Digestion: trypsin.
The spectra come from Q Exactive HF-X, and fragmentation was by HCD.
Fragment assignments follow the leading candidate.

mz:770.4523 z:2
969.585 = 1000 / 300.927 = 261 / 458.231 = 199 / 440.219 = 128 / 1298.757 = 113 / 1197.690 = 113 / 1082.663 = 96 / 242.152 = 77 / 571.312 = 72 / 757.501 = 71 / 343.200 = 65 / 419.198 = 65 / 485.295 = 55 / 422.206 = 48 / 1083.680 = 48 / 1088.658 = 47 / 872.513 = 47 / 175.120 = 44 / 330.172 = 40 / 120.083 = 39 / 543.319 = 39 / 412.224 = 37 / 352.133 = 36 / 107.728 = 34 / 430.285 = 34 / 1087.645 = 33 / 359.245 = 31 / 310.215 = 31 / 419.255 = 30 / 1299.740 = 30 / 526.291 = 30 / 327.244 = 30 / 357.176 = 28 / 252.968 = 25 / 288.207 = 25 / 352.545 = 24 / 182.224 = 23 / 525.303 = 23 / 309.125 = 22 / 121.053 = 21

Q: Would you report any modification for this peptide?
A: Modifications to report: none.

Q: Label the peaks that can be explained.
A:
175.12  y1
288.21  y2
359.25  y3
430.29  y4
757.50  y7
872.51  y8
969.59  y9
485.30  y9^2+
1082.66  y10
1197.69  y11
1298.76  y12
242.15  b3
343.20  b4
458.23  b5
571.31  b6
440.22  b5-18
543.32  a6
330.17  int ITD

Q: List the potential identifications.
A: AGITDLPDTLLAAIR
Chance of being right: 0.99
Competing matches: none in contention

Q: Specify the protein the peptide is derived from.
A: Glutamine synthetase (glnA, A0AB35FXQ4, Leuconostoc gelidum), residues 387 to 401 (other genes whose proteins hold it: 1).

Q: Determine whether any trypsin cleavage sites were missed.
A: No.

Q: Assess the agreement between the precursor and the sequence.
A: The expected m/z is 770.4407, making the error +15.1 ppm.

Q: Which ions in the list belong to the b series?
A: b3, b4, b5 and b6.